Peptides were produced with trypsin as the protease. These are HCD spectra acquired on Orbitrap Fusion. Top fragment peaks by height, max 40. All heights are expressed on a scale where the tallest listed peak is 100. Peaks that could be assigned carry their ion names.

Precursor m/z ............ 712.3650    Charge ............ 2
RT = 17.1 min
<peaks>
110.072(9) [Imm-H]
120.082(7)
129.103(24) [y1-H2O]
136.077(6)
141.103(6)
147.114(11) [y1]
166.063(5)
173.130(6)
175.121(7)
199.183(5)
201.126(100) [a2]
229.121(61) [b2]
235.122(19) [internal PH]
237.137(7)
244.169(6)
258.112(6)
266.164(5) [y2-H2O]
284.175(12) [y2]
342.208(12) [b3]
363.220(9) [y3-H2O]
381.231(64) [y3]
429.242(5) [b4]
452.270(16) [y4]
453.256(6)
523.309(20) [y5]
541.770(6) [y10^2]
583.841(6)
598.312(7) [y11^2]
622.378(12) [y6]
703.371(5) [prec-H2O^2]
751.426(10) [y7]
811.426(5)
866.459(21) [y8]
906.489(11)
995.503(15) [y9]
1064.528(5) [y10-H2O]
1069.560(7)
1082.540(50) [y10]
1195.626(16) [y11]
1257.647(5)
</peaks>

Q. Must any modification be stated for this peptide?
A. Modifications to report: none.

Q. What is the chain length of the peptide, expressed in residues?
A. Residue count: 13.

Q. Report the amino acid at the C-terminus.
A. Lysine, written K.

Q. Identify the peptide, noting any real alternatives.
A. DILSEDEVAAPHK (99%)